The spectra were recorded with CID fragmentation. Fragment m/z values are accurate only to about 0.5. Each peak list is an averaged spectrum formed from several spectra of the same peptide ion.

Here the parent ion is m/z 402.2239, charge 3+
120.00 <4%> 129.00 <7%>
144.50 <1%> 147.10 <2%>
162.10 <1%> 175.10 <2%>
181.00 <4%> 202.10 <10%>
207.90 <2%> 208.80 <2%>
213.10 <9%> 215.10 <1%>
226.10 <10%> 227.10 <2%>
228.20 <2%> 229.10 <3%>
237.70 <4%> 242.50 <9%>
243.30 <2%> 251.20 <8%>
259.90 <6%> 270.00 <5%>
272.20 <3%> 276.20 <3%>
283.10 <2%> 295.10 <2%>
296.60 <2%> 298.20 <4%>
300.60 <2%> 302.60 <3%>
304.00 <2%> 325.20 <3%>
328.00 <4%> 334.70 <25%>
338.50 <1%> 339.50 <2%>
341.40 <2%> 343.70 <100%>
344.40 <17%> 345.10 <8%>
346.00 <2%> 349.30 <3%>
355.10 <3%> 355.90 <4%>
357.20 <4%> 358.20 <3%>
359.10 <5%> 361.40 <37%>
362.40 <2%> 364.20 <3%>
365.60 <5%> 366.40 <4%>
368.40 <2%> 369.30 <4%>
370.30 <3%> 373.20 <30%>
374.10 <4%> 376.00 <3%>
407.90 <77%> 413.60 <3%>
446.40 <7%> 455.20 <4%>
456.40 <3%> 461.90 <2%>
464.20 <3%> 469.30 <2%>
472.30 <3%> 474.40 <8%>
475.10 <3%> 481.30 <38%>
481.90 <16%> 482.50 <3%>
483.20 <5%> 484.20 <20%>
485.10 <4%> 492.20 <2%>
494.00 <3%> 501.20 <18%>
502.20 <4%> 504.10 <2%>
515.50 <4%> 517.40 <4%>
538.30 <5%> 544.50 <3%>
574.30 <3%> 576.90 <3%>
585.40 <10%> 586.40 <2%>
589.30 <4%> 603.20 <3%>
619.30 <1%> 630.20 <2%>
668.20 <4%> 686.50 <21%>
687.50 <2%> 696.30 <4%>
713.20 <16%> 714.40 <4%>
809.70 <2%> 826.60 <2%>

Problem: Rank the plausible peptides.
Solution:
1. ENFKPDITLK (99%)

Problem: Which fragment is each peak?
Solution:
y3: 361.40
y4: 474.40
y6: 686.50
y6++: 343.70
y7++: 407.90
y8++: 481.30
y6-H2O++: 334.70
b2-H2O: 226.10
b3-H2O: 373.20
b4-H2O: 501.20
y3 M+1: 362.40
y6 M+1: 687.50

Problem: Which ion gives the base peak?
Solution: m/z 343.70 is assigned as y6++, that is, the last 6 residues (PDITLK), charge 2+.

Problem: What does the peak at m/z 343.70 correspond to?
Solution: What appears at m/z 343.70 is y6++, namely the last 6 residues (PDITLK), charge 2+.